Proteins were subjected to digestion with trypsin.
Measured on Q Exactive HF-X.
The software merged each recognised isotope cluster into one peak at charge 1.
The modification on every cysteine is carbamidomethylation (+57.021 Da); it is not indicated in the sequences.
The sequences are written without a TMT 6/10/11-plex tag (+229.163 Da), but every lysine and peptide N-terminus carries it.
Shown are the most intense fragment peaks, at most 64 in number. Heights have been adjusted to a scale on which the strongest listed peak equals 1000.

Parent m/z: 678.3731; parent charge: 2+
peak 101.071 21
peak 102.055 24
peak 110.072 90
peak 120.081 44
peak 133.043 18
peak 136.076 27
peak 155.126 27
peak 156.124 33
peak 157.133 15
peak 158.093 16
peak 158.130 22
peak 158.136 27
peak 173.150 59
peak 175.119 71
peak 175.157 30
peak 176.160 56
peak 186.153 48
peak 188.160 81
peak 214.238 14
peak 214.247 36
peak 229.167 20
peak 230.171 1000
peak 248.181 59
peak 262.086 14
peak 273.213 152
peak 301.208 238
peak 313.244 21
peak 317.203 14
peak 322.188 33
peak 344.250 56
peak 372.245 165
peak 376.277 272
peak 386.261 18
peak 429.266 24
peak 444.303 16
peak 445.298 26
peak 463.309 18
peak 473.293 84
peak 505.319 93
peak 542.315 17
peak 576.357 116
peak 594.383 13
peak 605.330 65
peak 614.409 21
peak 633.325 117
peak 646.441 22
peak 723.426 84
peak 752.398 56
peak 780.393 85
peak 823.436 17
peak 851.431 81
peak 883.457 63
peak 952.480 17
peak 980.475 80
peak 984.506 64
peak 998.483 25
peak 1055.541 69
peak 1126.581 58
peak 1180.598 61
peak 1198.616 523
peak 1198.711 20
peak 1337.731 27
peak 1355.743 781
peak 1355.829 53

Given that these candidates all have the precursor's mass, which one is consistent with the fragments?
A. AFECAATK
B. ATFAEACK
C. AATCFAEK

C, AATCFAEK. Matching b and y ions: 4 for A, 4 for B and 14 for C.

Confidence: 0.99
Annotated peaks:
E immonium	102.055
F immonium	120.081
C(cam) immonium	133.043
whole tag	230.171
a1+	273.213
b1+	301.208
a2+	344.250
b2+	372.245
y1+	376.277
a3+	445.298
b3+	473.293
y2+	505.319
y3+	576.357
a4+	605.330
b4+	633.325
y4+	723.426
a5+	752.398
b5+	780.393
a6+	823.436
b6+	851.431
y5+	883.457
a7+	952.480
b7+	980.475
y6+	984.506
y7+	1055.541
prec+	1355.743